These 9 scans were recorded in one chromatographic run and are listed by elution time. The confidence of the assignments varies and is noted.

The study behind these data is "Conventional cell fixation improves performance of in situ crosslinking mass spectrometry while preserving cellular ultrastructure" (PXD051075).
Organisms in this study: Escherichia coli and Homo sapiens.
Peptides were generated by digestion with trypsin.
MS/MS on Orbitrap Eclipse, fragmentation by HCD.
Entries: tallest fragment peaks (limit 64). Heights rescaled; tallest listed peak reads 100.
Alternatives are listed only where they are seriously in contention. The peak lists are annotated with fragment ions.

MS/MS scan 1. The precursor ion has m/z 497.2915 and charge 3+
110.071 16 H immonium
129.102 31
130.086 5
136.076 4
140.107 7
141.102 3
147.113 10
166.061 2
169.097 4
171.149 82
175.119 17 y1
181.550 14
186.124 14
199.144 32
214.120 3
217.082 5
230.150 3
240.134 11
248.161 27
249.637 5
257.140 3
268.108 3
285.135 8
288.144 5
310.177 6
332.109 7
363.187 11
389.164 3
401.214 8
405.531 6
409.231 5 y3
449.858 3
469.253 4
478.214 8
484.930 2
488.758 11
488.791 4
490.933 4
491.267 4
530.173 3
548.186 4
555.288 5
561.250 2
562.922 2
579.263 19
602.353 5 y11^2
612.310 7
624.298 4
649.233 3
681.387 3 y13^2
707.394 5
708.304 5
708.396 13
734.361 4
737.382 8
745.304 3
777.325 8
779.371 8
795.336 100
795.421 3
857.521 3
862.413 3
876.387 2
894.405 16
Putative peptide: KSAPATGGVK[Propionyl]KPHR
Match probability: 0.25
Other possibilities: KSAPATGGVKK[Propionyl]PHR (0.10)

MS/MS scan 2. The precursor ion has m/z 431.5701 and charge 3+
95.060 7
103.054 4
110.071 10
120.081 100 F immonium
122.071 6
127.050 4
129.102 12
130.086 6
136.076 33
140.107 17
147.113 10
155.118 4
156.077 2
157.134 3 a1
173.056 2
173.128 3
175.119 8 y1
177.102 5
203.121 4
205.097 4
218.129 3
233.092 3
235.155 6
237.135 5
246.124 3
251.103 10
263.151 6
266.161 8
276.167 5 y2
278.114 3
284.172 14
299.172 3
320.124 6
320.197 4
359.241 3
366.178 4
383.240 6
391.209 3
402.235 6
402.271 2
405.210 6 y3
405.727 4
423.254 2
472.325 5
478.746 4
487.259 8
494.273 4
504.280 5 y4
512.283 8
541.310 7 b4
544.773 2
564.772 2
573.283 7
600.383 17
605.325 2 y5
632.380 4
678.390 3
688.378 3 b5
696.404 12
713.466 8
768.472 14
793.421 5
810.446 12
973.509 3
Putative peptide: K[Propionyl]RAEFTVETR
Match probability: 0.60

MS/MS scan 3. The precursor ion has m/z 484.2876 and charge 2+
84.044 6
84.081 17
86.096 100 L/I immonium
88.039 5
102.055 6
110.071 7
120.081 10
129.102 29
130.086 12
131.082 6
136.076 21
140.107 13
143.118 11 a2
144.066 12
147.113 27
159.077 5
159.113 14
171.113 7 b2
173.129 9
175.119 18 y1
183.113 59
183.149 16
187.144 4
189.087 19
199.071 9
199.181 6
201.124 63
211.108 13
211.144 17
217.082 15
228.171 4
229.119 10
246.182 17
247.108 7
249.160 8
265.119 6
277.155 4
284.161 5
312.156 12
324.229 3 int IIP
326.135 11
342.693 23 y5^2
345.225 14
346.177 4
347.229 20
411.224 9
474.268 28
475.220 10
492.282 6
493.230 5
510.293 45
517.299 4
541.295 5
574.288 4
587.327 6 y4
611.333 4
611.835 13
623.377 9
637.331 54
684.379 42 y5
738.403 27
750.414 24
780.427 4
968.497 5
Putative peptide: GIIPNK[Propionyl]NR
Match probability: 0.50

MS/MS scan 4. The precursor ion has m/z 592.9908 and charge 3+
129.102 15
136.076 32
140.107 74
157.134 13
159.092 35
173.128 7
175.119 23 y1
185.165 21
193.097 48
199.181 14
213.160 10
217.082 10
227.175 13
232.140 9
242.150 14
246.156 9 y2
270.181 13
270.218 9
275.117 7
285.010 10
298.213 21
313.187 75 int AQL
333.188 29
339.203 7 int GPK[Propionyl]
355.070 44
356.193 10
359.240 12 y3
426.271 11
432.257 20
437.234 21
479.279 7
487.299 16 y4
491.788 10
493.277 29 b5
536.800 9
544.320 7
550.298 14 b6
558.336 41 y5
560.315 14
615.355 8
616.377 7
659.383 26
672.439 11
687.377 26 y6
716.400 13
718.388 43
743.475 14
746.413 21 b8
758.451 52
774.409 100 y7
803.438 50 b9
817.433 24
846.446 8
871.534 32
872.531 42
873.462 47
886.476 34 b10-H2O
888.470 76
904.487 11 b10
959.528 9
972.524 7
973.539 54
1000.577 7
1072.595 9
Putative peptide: GPGPK[Propionyl]GPVGTVSEAQLAR
Match probability: 0.55

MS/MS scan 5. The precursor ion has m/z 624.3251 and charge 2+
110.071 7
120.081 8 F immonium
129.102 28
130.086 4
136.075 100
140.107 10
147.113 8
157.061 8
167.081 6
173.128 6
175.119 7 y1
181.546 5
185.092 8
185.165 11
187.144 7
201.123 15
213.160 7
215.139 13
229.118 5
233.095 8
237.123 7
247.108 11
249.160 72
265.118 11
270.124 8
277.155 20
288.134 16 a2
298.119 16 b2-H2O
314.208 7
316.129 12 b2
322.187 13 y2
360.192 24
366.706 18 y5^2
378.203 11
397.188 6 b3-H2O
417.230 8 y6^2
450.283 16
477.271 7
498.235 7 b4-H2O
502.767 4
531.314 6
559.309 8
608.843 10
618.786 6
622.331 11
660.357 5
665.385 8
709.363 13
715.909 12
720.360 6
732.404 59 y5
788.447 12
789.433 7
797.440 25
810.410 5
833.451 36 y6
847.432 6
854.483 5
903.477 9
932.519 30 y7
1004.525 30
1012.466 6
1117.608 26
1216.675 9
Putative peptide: EWVTPK[Propionyl]EFR
Match probability: 0.90

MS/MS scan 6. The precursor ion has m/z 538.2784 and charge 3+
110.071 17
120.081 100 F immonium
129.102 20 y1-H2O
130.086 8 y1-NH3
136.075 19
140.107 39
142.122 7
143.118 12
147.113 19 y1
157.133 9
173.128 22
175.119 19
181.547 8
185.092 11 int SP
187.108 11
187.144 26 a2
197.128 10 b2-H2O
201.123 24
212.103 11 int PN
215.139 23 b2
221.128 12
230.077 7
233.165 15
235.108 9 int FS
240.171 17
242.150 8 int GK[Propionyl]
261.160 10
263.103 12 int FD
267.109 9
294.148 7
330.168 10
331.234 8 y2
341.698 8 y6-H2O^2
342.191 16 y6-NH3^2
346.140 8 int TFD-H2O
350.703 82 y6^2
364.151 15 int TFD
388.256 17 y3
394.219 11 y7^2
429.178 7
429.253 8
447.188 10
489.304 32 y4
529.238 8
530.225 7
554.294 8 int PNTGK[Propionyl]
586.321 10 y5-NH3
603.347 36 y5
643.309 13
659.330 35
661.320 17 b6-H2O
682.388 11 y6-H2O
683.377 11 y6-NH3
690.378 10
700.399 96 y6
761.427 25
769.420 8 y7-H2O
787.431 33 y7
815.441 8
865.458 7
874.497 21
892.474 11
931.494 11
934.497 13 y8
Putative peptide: LTFDTTFSPNTGK[Propionyl]K
Match probability: 0.90

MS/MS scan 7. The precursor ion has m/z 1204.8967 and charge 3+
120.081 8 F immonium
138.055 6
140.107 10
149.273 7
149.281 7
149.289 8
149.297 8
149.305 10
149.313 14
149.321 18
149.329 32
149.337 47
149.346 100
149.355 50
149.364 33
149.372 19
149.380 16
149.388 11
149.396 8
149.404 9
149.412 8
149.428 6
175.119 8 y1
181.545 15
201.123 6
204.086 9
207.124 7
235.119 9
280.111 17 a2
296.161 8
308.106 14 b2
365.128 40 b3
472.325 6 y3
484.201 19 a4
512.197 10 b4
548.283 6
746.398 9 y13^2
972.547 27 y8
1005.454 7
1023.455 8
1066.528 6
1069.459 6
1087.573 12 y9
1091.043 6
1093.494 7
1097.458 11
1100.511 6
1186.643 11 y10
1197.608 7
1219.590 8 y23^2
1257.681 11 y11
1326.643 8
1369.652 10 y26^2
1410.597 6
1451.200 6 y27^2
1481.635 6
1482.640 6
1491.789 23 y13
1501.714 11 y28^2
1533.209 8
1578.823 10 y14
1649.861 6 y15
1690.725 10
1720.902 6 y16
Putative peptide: C[Carbamidomethyl]FGFVTYSNVEEADAAMAASPHAVDGNTVELK[Propionyl]R
Match probability: 0.85

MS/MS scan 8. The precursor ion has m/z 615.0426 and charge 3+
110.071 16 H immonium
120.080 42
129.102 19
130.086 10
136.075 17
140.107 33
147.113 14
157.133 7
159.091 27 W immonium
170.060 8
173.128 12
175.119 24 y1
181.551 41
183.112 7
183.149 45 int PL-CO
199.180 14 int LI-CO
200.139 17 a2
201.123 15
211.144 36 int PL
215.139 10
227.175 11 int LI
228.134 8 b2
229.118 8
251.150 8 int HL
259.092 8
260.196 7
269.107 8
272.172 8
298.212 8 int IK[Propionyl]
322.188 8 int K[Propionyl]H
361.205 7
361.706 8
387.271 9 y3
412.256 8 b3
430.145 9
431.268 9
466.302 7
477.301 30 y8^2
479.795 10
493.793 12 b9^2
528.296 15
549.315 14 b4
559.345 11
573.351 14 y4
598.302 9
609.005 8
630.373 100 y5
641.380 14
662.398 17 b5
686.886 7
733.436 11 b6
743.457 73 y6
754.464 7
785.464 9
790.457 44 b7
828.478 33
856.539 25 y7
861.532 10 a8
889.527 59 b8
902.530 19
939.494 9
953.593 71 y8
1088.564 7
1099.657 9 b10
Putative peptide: NIK[Propionyl]HLAGVPLIGWVLR selected as M+1
Match probability: 0.90

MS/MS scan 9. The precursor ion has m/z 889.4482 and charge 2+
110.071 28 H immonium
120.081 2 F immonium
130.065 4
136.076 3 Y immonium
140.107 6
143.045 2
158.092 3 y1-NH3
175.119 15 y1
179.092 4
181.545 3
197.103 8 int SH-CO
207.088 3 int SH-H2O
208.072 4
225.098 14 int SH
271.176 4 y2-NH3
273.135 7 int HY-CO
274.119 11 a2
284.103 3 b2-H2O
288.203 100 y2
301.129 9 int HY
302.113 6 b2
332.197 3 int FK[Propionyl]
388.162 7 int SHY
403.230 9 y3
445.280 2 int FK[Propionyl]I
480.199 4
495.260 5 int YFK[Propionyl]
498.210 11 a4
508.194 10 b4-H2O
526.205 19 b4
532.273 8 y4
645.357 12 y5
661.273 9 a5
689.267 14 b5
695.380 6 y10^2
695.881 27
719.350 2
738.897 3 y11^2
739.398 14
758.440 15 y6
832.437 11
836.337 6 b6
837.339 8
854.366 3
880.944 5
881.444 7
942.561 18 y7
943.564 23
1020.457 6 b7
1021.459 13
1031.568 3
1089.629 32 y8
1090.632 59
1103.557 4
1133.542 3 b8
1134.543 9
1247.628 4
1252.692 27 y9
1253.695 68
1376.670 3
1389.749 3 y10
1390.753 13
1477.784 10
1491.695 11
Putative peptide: DWSHYFK[Propionyl]IIEDLR
Match probability: 0.90